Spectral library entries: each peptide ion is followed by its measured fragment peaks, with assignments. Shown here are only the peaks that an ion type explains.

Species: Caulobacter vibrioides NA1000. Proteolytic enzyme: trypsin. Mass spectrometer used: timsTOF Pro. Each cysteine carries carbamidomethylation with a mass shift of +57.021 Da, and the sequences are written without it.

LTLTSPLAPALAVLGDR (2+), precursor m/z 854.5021
(215.138 8) b2+|(282.181 9) int(PLA)|(302.168 5) int(LTS)|
(310.214 6) b3-H2O+|(328.219 4) b3+|(347.168 4) y3+|
(369.210 7) int(SPLA)|(385.206 11) int(VLGD)|(403.215 6) int(TLTS)|
(411.258 14) b4-H2O+|(429.268 17) b4+|(460.246 4) y4+|
(488.305 5) a5+|(498.288 31) b5-H2O+|(516.303 8) b5+|
(559.318 7) y5+|(595.345 3) b6-H2O+|(630.351 9) y6+|
(698.439 3) a7+|(708.425 10) b7-H2O+|(726.441 4) b7+|
(743.448 5) y7+|(779.465 14) b8-H2O+|(797.472 23) b8+|
(814.474 4) y8+|(911.528 66) y9+|(982.572 28) y10+|
(1095.656 7) y11+|(1192.705 100) y12+|(1261.726 4) y13-H2O+|
(1279.729 10) y13+|(1380.764 4) y14+|(1493.868 6) y15+
Chance of being right: 0.99

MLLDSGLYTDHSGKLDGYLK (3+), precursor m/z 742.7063
(217.138 7) a2+|(245.131 15) b2+|(358.216 9) b3+|
(373.172 4) int(LDSG)|(473.241 3) b4+|(480.283 11) y4+|
(667.343 5) y12++|(708.391 5) y6+|(739.876 3) y13-H2O++|
(805.416 4) y14++|(833.922 8) y15++|(834.427 9) y15++ M+1|
(925.953 5) y17-H2O++|(980.543 5) y9+|(982.492 3) y18-H2O++|
(1048.045 13) y19++|(1496.734 9) y13+|(1753.872 31) y16+|
(1850.894 9) y17-H2O+|(1868.901 65) y17+|(1981.985 100) y18+|
(2095.073 15) y19+
Chance of being right: 0.99